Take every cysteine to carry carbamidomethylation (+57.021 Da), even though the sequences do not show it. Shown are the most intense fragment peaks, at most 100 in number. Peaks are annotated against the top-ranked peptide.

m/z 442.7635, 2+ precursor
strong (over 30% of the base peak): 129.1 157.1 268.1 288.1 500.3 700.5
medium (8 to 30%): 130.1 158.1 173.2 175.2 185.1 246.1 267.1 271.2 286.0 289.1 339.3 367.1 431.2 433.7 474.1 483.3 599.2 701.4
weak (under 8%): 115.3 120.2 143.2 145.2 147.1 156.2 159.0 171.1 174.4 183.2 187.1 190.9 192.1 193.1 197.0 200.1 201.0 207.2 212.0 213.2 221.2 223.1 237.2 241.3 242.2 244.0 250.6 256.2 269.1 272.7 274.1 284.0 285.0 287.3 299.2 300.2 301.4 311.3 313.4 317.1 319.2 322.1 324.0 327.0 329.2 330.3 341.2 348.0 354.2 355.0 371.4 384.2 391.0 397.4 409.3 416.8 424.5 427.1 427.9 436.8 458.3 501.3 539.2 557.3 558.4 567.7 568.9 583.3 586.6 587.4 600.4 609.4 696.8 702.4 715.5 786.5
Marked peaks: y1 +R (175.2) | y2 +L (288.1) | y4 +PD (500.3) | y5 +V (599.2) | y6 +T (700.5) | b2 +AI (185.1) | b3 +T (286.0) | y2-17 (271.2) | y4-17 (483.3) | b3-18 (268.1) | b4-18 (367.1) | a2 (157.1) | p-18(2+) (433.7) | y4+i (501.3) | y5+i (600.4) | y6+i (701.4)
Top hit: AITVPDLR
P(correct): 99%
Modifications: none
Molecular formula: C39H69N11O12
Matched intensity: 52%
Bonds covered: 5 of 7
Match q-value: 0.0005

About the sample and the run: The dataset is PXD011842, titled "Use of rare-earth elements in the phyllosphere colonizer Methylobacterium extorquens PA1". Sample source (organism): Methylorubrum extorquens PA1. Conditions of this sample: strain: PA1; material: bacterial cells; setting: in planta (Arabidopsis thaliana phyllosphere). Proteins were cut into peptides with trypsin. The mass spectrometer used was Orbitrap Fusion, with HCD as the fragmentation method. Low-resolution MS/MS; allow 0.5 m/z on fragment masses.